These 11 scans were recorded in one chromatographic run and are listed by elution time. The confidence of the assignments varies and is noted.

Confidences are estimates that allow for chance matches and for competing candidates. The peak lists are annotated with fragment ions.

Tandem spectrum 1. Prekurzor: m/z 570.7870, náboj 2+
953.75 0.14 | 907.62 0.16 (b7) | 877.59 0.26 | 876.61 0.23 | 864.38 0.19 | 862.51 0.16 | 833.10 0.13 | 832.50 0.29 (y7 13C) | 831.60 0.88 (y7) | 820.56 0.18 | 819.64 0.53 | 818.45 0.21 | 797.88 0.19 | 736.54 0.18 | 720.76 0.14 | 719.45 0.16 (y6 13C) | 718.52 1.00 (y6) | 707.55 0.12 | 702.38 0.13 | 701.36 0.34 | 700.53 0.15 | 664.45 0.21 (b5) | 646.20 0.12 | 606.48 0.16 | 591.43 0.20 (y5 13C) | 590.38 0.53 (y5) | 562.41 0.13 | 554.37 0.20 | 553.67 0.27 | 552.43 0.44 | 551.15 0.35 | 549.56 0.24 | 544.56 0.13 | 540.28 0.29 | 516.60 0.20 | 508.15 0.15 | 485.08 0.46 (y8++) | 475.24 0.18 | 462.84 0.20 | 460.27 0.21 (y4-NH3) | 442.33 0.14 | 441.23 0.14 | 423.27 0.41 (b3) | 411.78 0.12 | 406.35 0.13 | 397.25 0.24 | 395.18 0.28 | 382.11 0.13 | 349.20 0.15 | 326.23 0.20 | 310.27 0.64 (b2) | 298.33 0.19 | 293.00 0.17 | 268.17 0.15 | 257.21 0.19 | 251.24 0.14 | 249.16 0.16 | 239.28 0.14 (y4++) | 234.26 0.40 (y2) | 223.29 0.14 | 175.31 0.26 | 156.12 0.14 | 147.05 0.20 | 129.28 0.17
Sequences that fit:
1. [+43.0058]-EHIQLNESK	probable
Precursor error: +2.1 ppm
Backbone bonds with an ion: 6 of 8
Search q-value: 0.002
Precursor neutral mass: 1139.559 Da

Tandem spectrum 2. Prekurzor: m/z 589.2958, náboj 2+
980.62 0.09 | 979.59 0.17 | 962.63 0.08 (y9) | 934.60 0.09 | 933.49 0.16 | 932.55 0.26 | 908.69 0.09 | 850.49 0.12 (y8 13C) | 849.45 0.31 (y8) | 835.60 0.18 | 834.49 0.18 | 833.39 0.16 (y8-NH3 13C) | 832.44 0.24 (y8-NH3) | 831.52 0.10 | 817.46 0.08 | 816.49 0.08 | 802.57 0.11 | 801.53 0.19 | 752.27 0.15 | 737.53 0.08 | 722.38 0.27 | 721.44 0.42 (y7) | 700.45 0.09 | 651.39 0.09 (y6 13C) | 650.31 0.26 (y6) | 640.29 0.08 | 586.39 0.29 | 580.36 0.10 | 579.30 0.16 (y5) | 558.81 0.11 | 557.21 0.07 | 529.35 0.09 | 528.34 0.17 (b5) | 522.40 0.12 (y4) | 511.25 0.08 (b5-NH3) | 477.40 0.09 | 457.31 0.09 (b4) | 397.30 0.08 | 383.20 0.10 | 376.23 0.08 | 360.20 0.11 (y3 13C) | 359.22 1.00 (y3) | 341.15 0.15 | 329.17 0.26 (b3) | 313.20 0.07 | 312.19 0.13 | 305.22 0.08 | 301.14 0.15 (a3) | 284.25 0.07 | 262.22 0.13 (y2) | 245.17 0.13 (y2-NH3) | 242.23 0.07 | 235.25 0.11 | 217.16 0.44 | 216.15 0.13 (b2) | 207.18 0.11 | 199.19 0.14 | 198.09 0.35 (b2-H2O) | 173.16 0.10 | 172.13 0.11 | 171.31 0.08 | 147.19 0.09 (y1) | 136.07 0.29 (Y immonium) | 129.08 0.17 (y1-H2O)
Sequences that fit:
1. [+43.0058]-TAIQAAGYPDK	probable
Precursor error: -0.4 ppm
Backbone bonds with an ion: 9 of 10
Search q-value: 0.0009
Precursor neutral mass: 1176.577 Da

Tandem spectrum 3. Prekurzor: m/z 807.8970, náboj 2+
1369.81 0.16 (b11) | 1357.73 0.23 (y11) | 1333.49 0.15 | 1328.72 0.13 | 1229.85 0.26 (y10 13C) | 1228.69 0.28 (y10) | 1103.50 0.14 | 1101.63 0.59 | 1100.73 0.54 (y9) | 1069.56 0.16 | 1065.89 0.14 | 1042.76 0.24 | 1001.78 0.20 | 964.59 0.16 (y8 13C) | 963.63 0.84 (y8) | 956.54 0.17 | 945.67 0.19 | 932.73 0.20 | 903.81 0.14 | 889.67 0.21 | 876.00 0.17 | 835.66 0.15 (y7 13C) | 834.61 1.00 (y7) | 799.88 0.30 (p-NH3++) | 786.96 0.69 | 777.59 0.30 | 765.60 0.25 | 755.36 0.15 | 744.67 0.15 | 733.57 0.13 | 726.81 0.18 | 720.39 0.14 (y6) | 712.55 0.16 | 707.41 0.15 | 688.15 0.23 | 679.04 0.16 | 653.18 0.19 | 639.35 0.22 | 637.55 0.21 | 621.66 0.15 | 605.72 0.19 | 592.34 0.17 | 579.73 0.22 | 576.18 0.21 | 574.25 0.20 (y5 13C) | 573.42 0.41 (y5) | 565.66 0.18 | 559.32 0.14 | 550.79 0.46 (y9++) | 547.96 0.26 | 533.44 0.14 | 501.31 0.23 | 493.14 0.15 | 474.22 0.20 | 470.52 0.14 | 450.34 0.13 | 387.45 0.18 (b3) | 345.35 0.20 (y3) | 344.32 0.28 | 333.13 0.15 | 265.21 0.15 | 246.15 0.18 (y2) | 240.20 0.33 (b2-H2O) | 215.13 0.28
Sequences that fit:
1. [+43.0058]-TLEQHENFVEVAR	probable
Precursor error: -0.2 ppm
Backbone bonds with an ion: 9 of 12
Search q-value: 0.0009
Precursor neutral mass: 1613.779 Da

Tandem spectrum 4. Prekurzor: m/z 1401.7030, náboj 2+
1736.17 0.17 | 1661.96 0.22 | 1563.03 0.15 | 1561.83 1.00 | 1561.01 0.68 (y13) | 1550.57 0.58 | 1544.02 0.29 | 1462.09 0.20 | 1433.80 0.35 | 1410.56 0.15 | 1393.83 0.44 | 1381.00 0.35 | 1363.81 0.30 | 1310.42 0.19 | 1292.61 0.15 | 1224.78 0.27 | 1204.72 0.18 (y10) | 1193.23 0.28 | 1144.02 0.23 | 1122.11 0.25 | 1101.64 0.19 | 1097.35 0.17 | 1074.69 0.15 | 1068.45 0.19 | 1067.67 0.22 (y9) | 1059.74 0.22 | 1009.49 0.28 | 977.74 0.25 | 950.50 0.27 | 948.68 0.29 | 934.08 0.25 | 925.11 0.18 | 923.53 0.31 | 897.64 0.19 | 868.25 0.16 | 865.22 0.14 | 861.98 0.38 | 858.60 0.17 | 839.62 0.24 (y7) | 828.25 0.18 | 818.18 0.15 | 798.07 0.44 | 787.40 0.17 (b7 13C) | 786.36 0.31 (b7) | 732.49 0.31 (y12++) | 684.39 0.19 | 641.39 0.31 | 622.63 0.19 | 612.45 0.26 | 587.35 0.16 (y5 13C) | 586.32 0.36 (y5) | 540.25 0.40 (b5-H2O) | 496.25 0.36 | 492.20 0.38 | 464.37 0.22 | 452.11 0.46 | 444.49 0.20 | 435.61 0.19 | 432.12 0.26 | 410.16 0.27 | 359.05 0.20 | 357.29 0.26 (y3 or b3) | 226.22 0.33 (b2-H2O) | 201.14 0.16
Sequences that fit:
1. [+43.0058]-SLLSNVEGDNAVPMQHNNRPTQPLK	outside chance
Precursor neutral mass: 2801.391 Da

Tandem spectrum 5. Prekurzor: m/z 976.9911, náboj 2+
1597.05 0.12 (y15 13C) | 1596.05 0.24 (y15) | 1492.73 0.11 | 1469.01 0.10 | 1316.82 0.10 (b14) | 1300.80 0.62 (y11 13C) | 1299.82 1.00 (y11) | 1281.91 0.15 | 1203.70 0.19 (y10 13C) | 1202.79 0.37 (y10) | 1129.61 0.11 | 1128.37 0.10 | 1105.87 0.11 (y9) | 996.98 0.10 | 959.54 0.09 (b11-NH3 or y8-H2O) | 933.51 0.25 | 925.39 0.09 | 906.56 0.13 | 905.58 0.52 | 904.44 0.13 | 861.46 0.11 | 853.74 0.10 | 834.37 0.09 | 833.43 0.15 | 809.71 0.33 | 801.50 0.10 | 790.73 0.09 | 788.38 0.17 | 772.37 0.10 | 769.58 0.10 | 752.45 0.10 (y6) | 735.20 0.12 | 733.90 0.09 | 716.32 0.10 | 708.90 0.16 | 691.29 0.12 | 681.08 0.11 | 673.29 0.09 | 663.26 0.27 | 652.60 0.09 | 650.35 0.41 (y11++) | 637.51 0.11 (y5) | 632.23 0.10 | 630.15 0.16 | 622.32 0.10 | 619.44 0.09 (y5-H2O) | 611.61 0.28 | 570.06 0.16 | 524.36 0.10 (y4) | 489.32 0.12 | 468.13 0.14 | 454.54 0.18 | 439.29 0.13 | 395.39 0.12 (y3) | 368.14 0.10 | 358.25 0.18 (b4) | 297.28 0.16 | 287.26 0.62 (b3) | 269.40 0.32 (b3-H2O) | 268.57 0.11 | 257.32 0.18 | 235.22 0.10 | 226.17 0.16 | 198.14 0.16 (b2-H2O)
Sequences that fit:
1. [+43.0058]-ATAAPAGAPPQPQDLEFTK	probable
Precursor error: +1.9 ppm
Backbone bonds with an ion: 9 of 18
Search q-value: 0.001
Precursor neutral mass: 1951.968 Da

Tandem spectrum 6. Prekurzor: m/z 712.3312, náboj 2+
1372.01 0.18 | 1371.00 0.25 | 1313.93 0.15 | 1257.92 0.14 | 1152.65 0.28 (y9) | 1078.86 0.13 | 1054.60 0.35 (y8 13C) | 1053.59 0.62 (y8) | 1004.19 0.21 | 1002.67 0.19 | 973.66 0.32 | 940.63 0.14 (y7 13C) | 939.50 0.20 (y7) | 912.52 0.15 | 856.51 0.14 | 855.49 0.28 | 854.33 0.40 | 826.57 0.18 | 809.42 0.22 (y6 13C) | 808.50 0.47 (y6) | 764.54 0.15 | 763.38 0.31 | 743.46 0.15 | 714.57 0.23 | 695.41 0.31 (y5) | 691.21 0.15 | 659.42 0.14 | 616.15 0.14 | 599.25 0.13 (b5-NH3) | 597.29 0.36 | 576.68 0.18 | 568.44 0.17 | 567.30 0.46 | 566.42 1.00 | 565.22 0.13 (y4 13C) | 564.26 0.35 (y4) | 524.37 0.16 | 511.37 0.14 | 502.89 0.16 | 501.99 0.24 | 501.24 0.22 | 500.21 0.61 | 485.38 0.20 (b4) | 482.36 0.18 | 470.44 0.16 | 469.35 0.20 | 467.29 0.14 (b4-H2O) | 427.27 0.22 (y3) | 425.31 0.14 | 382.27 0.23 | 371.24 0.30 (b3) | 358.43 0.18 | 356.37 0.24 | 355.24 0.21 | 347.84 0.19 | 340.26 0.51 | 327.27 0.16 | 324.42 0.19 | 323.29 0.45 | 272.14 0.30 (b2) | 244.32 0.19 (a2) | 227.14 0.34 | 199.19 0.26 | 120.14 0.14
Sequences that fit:
1. [+43.0058]-DIVNMLMHHDR	uncertain
Precursor neutral mass: 1422.648 Da

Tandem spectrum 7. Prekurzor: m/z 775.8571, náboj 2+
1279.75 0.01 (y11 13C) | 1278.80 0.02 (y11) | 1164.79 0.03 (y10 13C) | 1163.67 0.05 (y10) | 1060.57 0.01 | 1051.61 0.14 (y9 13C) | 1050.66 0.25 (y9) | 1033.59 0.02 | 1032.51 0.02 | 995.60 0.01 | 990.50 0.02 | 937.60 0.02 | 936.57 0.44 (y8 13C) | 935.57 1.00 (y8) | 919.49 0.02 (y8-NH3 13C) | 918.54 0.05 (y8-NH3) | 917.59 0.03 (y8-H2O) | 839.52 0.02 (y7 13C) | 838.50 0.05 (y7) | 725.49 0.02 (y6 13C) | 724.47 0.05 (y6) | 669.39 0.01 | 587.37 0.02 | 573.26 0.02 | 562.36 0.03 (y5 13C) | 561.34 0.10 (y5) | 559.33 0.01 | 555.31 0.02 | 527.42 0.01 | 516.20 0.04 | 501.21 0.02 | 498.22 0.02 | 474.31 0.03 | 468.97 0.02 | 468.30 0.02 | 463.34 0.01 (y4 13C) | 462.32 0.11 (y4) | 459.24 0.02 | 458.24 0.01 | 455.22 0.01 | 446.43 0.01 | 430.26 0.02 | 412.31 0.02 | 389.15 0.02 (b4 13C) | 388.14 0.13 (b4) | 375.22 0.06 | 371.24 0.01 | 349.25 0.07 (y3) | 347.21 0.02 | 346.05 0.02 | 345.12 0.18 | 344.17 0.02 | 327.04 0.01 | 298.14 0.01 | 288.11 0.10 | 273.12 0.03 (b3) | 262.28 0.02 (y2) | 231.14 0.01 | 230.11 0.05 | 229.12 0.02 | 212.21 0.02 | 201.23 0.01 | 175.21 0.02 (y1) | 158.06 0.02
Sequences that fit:
1. [+43.0058]-GGDDLDPNYVLSSR	probable
Precursor error: -0.8 ppm
Backbone bonds with an ion: 11 of 13
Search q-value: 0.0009
Precursor neutral mass: 1549.700 Da

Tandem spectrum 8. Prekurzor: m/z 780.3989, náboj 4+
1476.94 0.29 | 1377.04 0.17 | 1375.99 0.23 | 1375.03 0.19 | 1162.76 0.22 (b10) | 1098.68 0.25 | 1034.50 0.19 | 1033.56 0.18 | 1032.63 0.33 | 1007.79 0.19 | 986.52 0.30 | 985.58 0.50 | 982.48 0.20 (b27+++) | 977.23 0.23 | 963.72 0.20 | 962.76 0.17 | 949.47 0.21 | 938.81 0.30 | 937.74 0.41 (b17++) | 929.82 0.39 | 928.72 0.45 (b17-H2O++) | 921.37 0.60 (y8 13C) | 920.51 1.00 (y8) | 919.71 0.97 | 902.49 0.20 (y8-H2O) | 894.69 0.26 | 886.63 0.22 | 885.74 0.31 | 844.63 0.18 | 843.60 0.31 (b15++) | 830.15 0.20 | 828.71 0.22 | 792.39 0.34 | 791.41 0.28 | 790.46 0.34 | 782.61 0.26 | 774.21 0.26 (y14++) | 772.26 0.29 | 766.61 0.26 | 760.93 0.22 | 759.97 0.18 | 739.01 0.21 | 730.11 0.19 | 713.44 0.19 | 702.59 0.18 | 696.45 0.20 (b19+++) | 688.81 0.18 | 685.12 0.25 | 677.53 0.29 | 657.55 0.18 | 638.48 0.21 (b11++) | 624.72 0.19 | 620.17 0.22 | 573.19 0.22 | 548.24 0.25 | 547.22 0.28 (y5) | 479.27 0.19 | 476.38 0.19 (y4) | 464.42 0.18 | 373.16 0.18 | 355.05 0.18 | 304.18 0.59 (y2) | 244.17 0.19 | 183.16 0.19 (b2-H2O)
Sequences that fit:
1. SILQMSLDHHIVTPLTSLVIEN[+0.9840]EAGDER	uncertain
2. SILQ[+0.9840]MSLDHHIVTPLTSLVIENEAGDER	outside chance
The site of the modification is ambiguous.
Precursor neutral mass: 3117.566 Da

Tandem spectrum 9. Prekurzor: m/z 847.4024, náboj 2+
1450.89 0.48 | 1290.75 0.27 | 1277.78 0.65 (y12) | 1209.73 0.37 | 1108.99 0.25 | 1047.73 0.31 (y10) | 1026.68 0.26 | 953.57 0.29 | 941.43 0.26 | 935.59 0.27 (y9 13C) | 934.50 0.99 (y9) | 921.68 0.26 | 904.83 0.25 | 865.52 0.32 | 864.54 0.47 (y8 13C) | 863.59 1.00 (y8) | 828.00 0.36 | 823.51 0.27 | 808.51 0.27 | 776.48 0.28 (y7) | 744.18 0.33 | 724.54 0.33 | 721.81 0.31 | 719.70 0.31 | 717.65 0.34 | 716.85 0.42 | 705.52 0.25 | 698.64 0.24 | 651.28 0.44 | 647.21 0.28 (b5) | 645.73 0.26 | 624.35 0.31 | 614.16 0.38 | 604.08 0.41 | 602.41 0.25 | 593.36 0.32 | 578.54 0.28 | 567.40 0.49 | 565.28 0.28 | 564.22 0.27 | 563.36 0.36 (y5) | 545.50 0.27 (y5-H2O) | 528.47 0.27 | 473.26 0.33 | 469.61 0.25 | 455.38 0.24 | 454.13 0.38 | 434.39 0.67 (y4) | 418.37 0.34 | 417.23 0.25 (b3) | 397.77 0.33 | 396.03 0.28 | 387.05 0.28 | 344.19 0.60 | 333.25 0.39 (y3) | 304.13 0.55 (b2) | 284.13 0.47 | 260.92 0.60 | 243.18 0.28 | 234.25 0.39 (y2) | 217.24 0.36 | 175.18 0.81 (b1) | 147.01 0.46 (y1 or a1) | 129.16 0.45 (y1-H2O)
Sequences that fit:
1. [+43.0058]-MEIDDLASNVETVSK	probable
Precursor error: +1.5 ppm
Backbone bonds with an ion: 11 of 14
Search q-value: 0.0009
Precursor neutral mass: 1692.790 Da

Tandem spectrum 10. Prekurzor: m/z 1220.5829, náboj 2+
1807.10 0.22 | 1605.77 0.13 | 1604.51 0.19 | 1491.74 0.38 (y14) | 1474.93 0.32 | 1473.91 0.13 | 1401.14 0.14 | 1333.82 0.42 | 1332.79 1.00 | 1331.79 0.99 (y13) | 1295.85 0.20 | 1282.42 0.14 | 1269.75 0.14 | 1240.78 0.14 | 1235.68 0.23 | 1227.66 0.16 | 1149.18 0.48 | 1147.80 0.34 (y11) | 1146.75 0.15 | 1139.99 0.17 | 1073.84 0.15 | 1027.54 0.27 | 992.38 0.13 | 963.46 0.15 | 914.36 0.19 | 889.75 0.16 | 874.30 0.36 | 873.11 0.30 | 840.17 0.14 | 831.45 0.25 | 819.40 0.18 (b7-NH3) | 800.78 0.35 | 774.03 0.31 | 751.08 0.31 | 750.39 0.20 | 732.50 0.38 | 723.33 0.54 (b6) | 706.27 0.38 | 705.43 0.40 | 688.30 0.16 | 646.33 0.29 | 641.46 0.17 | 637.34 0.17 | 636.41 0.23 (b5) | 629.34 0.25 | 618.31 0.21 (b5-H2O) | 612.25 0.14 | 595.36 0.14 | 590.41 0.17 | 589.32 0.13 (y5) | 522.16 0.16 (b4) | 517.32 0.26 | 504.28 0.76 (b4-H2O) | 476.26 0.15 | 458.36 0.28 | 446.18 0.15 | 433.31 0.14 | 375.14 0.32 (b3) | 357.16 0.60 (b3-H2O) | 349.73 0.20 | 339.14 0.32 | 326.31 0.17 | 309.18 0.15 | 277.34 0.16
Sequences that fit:
1. [+43.0058]-ETTFNSLLC[+57.0215]PSGGEVSEELSLK	outside chance
Precursor neutral mass: 2439.151 Da

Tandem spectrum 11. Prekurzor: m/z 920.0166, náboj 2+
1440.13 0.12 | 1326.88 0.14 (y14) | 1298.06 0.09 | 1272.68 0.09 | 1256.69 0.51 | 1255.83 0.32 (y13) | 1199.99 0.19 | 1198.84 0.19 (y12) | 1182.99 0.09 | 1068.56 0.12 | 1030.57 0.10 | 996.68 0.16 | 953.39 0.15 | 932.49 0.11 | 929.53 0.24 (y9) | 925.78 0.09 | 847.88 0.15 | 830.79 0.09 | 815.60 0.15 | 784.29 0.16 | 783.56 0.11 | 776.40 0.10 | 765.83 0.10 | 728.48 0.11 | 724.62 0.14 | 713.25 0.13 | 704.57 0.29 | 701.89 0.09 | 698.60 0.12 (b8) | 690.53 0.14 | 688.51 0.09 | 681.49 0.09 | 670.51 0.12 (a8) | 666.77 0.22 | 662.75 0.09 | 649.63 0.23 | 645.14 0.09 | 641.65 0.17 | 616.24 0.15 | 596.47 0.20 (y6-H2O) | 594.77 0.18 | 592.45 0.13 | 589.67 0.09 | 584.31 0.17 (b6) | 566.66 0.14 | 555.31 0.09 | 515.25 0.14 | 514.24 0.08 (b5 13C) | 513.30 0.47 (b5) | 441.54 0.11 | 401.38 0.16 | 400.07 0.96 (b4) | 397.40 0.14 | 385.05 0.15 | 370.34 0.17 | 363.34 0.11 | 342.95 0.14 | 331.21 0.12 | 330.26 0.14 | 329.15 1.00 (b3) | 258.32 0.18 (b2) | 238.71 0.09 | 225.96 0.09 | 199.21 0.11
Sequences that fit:
1. [+43.0058]-DVAAIAGGLVDAEALVALK	probable
Precursor error: +2.0 ppm
Backbone bonds with an ion: 8 of 18
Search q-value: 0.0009
Precursor neutral mass: 1838.019 Da

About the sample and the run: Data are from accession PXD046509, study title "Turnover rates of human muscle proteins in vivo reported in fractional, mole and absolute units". The material is from Homo sapiens. Conditions of this sample: material: vastus lateralis muscle; clinical group: healthy, physically active; treatment: daily deuterium oxide (D2O) intake; time: day 8 of D2O intake. The protease used was trypsin. MS instrument: Q Exactive HF | fragmentation: HCD. Expect fragment mass errors of up to 0.5 m/z.